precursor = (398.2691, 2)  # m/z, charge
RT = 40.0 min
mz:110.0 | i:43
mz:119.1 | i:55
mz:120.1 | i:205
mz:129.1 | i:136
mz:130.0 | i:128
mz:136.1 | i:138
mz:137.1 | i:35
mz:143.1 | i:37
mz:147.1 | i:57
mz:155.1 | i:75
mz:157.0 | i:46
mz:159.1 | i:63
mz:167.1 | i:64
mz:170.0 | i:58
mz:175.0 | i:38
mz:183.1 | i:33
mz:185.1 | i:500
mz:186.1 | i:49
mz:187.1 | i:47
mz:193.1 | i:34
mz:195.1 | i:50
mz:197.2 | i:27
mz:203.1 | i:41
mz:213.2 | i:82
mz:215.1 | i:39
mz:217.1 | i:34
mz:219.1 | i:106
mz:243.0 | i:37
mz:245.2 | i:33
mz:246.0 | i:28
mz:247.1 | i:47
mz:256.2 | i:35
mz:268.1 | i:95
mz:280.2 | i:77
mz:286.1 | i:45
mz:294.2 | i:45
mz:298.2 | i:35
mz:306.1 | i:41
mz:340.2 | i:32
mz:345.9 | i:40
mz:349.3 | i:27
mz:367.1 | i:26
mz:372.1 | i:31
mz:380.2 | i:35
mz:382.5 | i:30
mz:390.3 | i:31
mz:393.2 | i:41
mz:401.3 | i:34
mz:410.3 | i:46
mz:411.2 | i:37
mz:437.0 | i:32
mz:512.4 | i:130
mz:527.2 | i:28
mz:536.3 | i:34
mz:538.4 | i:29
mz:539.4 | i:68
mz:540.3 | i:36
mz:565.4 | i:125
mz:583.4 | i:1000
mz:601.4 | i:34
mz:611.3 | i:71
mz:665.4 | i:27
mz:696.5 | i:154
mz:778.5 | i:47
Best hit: VIATLLR(+10.01), 95%
Elemental formula: C30[13C]6H68N6[15N]4O9; Calculated mass: 794.5253 Da; Precursor mass error: -2.1 ppm; Explained intensity: 44%; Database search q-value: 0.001
Peak assignments: 185.1: y1 or a2 | 195.1: b2-H2O | 213.2: b2 | 256.2: a3 | 280.2: y2-H2O | 298.2: y2 | 512.4: y4 | 565.4: y5-H2O | 583.4: y5 | 696.5: y6

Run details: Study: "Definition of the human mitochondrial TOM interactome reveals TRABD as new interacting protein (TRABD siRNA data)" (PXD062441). The sample comes from Homo sapiens. Sample details: strain: HEK293 Flp-In T-REx; material: whole cell lysate; medium: SILAC DMEM high glucose with 10% dialyzed FBS; time: 72 h after siRNA transfection; silac mix: TRABD siRNA versus non-targeting siRNA. Enzyme: trypsin. These are HCD spectra acquired on Orbitrap Ascend. The fragment scans are low resolution (about ±0.5 m/z).